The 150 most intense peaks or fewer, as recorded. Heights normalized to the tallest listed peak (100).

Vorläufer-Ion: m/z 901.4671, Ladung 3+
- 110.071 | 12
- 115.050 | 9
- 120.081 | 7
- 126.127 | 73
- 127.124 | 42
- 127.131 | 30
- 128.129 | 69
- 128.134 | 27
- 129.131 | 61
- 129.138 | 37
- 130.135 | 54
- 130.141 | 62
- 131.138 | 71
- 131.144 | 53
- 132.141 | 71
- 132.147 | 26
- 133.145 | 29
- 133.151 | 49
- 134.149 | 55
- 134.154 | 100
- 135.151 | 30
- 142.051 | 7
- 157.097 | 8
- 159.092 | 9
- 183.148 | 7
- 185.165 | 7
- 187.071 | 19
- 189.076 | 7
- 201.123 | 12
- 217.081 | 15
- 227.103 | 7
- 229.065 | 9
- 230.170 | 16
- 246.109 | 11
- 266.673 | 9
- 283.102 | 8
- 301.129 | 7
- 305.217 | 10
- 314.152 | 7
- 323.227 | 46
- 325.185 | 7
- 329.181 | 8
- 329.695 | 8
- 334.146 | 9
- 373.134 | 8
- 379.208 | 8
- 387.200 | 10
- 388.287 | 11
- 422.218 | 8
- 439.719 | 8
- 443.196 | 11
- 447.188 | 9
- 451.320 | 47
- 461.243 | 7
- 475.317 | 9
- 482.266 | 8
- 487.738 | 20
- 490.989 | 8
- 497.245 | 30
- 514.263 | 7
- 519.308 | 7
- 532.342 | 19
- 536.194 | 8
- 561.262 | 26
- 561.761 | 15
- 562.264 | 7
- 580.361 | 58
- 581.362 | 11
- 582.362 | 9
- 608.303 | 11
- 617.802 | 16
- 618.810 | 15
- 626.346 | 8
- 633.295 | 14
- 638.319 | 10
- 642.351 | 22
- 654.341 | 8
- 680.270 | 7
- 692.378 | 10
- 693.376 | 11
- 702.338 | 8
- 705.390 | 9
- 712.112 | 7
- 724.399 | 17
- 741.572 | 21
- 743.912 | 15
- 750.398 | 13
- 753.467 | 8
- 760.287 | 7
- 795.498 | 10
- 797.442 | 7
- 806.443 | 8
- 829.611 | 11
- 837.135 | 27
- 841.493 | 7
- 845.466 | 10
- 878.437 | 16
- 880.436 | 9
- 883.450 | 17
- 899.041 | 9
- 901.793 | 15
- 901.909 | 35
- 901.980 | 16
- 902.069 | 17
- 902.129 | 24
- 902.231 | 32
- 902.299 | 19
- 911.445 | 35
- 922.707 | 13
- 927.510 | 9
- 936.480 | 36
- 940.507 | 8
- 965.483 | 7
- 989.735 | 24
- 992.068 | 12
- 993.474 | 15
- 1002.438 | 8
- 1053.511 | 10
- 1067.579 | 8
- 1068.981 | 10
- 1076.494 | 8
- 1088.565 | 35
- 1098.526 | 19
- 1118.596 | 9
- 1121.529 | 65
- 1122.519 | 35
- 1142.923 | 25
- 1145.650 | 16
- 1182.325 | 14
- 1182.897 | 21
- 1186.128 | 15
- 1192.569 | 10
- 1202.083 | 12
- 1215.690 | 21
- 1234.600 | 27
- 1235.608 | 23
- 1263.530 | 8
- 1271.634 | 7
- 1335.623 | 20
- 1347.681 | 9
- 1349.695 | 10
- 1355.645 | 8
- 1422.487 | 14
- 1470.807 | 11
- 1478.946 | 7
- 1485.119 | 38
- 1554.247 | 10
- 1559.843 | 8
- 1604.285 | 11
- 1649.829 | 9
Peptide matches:
1) (+304.21)-GLGC(+57.02)GEGGEIIVTDMDTIEK(+304.21) (prob. 90%)
PTMs: a TMTpro tag on the N-terminus, carbamidomethylation on C4 and a TMTpro tag on K20 | Intensity explained: 44% | Protein match: Ubiquitin-like modifier-activating enzyme 1 (UBA1, P22314) | Protein positions: 491-510 | Protein's organism: Homo sapiens | Precursor neutral mass: 2701.379 Da | Residues whose order the peaks leave open: G1-L2, G5-E6, G7-E9, V12-I18
Ions assigned:
134.154 → reporter
126.127 → reporter
131.138 → reporter
132.141 → reporter
128.129 → reporter
1121.529 → b9
130.141 → reporter
129.131 → reporter
580.361 → y2
134.149 → reporter
130.135 → reporter
131.144 → reporter
133.151 → reporter
451.320 → y1
127.124 → reporter
129.138 → reporter
127.131 → reporter
135.151 → reporter
133.145 → reporter
128.134 → reporter
1234.600 → b10
132.147 → reporter
1235.608 → b10 13C
532.342 → b3
878.437 → b6
581.362 → y2 13C
305.217 → whole tag
692.378 → b4
475.317 → b2
1347.681 → b11
582.362 → y2 13C2

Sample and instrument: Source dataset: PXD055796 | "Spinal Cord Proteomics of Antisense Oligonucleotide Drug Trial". Sample source (organism): Homo sapiens. Sample conditions: run type: fraction series; material: spinal cord tissue; extract: high-pH reversed-phase peptide fraction; fraction: 57. Digestion: trypsin. MS/MS on Orbitrap Astral, fragmentation by HCD.